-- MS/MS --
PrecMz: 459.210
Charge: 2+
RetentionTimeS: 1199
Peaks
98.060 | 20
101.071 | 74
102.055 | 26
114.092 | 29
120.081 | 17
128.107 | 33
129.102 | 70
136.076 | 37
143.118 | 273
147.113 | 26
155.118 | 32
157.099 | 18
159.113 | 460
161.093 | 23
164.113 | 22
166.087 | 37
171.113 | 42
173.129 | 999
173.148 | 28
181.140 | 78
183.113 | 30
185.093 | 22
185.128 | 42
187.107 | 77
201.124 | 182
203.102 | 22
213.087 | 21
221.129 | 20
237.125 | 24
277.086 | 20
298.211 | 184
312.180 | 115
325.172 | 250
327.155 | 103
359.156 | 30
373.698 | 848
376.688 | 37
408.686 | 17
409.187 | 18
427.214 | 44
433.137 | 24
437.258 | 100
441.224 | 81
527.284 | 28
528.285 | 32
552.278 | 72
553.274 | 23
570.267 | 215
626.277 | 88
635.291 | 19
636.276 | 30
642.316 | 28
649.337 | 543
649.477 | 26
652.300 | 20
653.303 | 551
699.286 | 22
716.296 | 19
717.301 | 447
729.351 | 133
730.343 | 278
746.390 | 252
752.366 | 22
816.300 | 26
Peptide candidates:
#1 TVM(ox)EEMR(+6) [very strong]
PTMs: oxidation on M3 and a heavy SILAC label on R7
Monoisotopic mass: 916.4090 Da
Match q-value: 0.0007
Organism: Homo sapiens
Observed mass: 916.405 Da
Marked peaks: imm(E) (102.055), y1-NH3 (164.113), a2 (173.129), y1 (181.140), b2-H2O (183.113), b2 (201.124), y2 (312.180), y5-CH4SO++ (327.155), y5++ (359.156), y6-CH4SO++ (376.688), y6++ (408.686), y6++ M+1 (409.187), prec-CH4SO++ (427.214), y3 (441.224), y4 (570.267), y5-CH4SO (653.303), y5-H2O (699.286), y5 (717.301)

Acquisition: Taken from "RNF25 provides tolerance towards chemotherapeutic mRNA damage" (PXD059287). In terms of species, the sample is from Homo sapiens. The sample: strain: HAP1; material: cells; dose: 5 µM; time: 4 hours; extract: diGly (ubiquitin remnant) peptide enrichment. enzyme=trypsin. Instrument = Q Exactive Plus; fragmentation = HCD.